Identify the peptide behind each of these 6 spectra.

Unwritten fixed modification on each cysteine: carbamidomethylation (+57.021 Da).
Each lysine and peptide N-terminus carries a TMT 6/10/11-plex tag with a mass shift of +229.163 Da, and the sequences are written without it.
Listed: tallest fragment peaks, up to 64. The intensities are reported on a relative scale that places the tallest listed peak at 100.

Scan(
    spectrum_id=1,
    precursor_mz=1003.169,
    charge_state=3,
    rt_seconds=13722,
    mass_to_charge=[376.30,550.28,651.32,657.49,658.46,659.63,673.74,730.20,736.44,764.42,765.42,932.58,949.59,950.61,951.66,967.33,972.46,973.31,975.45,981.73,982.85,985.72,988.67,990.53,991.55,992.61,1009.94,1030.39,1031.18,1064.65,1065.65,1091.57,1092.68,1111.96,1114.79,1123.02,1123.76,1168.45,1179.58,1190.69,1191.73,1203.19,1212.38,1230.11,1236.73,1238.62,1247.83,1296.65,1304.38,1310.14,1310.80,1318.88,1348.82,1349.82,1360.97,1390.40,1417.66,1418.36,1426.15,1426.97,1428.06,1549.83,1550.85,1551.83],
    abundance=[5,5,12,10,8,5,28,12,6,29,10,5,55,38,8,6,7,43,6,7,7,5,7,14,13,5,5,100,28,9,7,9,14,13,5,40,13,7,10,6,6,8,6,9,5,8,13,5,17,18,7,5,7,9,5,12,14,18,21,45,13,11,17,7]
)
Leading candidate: CCTLPEAQRLPCVEDYLSAILNR
How sure: very strong, 99%
Competing matches: none found
PTMs: only the fixed ones
Share of listed intensity explained: 49%
Protein's organism: Rattus norvegicus
Neutral mass: 3006.485 Da
Fragment annotation:
- b2, 550.28
- b3, 651.32
- y17³⁺ or b9²⁺, 673.74
- b10²⁺, 730.20
- a4, 736.44
- b4, 764.42
- b4+i, 765.42
- y8-NH3, 932.58
- y8, 949.59
- y8+i, 950.61
- b6, 990.53
- b15²⁺, 1030.39
- y9, 1064.65
- y9+i, 1065.65
- b16²⁺, 1111.96
- y19²⁺, 1123.02
- y20²⁺, 1179.58
- y21²⁺, 1230.11
- y22²⁺, 1310.14
- b22²⁺, 1417.66
- y13, 1549.83

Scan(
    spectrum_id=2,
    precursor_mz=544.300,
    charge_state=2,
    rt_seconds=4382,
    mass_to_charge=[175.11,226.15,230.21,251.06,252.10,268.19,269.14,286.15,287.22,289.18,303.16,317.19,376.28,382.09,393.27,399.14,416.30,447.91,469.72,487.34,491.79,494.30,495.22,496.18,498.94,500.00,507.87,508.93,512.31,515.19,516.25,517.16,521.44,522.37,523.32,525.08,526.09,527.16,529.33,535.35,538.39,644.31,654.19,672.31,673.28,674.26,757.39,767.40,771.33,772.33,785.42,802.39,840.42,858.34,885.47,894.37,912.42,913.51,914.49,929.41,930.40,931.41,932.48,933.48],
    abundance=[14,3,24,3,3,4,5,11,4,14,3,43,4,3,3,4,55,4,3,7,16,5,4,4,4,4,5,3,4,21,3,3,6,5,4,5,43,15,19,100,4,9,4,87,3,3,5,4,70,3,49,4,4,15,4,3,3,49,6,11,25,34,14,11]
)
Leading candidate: SPEEIQR
How sure: strong, 90%
Competing matches: none found
PTMs: only the fixed ones
Share of listed intensity explained: 61%
Neutral mass: 1086.585 Da
Fragment annotation:
- y1, 175.11
- y2-NH3, 286.15
- a1, 289.18
- y2, 303.16
- b1, 317.19
- y3, 416.30
- a3, 515.19
- prec-H2O²⁺, 535.35
- a4, 644.31
- b4, 672.31
- b4+i, 673.28
- y5, 674.26
- a5, 757.39
- b5-H2O, 767.40
- y6, 771.33
- y6+i, 772.33
- b5, 785.42
- a6, 885.47
- b6, 913.51
- b6+i, 914.49

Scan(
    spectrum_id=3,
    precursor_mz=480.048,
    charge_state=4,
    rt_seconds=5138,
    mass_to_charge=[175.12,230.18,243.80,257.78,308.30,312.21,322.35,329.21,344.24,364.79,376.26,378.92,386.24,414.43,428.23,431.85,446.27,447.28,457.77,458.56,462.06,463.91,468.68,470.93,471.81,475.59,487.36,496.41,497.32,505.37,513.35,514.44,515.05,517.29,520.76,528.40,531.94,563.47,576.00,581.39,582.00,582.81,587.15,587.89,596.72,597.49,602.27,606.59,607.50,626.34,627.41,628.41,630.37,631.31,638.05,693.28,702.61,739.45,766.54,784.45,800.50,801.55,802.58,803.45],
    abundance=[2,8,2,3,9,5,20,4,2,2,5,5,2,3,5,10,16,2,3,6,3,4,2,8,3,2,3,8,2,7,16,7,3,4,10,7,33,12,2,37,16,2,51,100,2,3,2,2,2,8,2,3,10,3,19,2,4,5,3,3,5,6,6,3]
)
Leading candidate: RQEIVAEKEK
How sure: very strong, 99%
Competing matches: none found
PTMs: only the fixed ones
Share of listed intensity explained: 28%
Protein's organism: Rattus norvegicus
Neutral mass: 1916.163 Da
Fragment annotation:
- b3²⁺, 322.35
- y1, 376.26
- b1, 386.24
- y3²⁺, 431.85
- b6²⁺, 463.91
- y2, 505.37
- b7²⁺, 528.40
- y5²⁺, 531.94
- y6²⁺, 581.39
- y7²⁺, 638.05
- y8²⁺, 702.61
- b4-NH3, 739.45
- y9²⁺, 766.54

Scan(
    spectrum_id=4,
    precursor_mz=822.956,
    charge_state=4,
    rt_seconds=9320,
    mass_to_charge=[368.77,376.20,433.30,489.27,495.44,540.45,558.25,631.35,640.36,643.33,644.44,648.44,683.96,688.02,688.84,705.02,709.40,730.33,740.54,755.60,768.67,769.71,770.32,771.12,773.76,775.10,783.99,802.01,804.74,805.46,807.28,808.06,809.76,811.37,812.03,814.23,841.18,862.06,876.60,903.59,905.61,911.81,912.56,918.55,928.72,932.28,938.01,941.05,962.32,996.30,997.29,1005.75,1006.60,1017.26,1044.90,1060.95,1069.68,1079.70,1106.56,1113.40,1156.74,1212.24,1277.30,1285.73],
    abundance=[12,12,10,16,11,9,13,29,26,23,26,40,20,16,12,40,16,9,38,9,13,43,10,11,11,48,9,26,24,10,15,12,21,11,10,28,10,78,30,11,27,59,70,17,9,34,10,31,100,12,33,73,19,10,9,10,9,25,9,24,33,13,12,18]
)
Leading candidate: QHLQIQSSQSSLNEAITDFAAGKK
How sure: very strong, 99%
Competing matches: none found
PTMs: only the fixed ones
Share of listed intensity explained: 49%
Protein's organism: Rattus norvegicus
Neutral mass: 3287.795 Da
Fragment annotation:
- b4²⁺, 368.77
- y1, 376.20
- b6²⁺, 489.27
- b2, 495.44
- y6²⁺, 540.45
- b9²⁺, 640.36
- y8²⁺, 648.44
- b10²⁺, 683.96
- y9²⁺, 705.02
- y10²⁺, 740.54
- b12-H2O²⁺, 775.10
- b12²⁺, 783.99
- b13²⁺, 841.18
- y12²⁺, 862.06
- b14²⁺, 905.61
- y13²⁺, 918.55
- b15²⁺, 941.05
- y14²⁺, 962.32
- y15²⁺, 1005.75
- y16²⁺, 1069.68
- y6, 1079.70
- y17²⁺, 1113.40
- y18²⁺, 1156.74
- y20²⁺, 1277.30

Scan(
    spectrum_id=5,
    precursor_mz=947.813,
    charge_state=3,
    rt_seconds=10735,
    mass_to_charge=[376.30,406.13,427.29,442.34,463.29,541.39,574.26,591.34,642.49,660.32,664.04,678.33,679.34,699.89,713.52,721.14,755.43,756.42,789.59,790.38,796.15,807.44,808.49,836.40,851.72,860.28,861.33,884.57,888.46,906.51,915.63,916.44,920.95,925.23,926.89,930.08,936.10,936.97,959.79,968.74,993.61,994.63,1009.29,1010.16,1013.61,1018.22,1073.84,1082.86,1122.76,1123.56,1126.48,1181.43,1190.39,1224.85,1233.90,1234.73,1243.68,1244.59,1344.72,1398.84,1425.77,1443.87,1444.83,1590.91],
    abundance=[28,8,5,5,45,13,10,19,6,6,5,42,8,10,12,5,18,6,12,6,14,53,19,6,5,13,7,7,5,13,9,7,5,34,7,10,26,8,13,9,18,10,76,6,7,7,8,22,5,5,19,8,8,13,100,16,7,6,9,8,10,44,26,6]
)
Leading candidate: VLVTIEEDDTVM[+15.9949]EESVESQSK
How sure: very strong, 99%
Competing matches: none found
PTMs: oxidation on M12
Share of listed intensity explained: 79%
Protein's organism: Rattus norvegicus
Neutral mass: 2840.417 Da
Fragment annotation:
- y1, 376.30
- b2, 442.34
- y2, 463.29
- b3, 541.39
- y3-NH3, 574.26
- y3, 591.34
- b4, 642.49
- y4-H2O, 660.32
- b10-H2O²⁺, 664.04
- y4, 678.33
- y4+i, 679.34
- y10²⁺, 699.89
- b11-H2O²⁺, 713.52
- b5, 755.43
- b5+i, 756.42
- b12²⁺, 796.15
- y5, 807.44
- y5+i, 808.49
- b13²⁺, 860.28
- b6, 884.57
- y6-H2O, 888.46
- y6, 906.51
- b14²⁺, 925.23
- b15²⁺, 968.74
- y7, 993.61
- y7+i, 994.63
- b16-H2O²⁺, 1009.29
- b7, 1013.61
- b16²⁺, 1018.22
- b17²⁺, 1082.86
- b18²⁺, 1126.48
- b20-H2O²⁺, 1224.85
- b20²⁺, 1233.90
- b9, 1243.68
- b9+i, 1244.59
- b10, 1344.72
- b11-H2O, 1425.77
- b11, 1443.87
- b11+i, 1444.83
- b12, 1590.91

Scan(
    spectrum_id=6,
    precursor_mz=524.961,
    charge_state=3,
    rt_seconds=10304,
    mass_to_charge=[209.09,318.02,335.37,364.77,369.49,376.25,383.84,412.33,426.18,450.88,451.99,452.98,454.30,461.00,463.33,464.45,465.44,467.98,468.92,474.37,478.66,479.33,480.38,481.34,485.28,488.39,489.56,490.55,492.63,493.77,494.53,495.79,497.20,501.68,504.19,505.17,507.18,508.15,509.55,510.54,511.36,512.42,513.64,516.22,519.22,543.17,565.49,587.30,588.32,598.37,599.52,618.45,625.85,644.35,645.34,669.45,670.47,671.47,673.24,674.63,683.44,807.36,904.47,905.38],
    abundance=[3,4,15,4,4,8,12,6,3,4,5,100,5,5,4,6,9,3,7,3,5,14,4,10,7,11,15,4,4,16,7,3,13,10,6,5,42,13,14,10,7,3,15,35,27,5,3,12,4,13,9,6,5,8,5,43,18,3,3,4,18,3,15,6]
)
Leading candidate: GVVLAPYGPEWR
How sure: very strong, 99%
Competing matches: none found
PTMs: only the fixed ones
Share of listed intensity explained: 48%
Neutral mass: 1571.861 Da
Fragment annotation:
- b5²⁺, 335.37
- b6²⁺, 383.84
- y7²⁺, 452.98
- b7²⁺, 465.44
- y8-H2O²⁺, 479.33
- b3, 485.28
- y8²⁺, 488.39
- b8²⁺, 493.77
- prec-H2O³⁺, 519.22
- y4, 587.30
- y4+i, 588.32
- b4, 598.37
- y5, 644.35
- b5, 669.45
- b5+i, 670.47
- y6, 807.36
- y7, 904.47
- y7+i, 905.38

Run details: The sample was taken from Rattus norvegicus. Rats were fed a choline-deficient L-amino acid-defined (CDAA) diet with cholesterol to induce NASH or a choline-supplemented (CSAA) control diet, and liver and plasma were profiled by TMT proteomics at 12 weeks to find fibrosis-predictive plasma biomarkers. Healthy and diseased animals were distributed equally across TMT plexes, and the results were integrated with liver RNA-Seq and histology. The sample: strain: Han Wistar (RjHan:WI); time: 12 weeks on diet; diet: CDAA and CSAA animals mixed in one TMT plex. Protease: trypsin. The instrument was Orbitrap Fusion Lumos, and the fragmentation method was CID. MS2 resolution: low (0.5 m/z tolerance).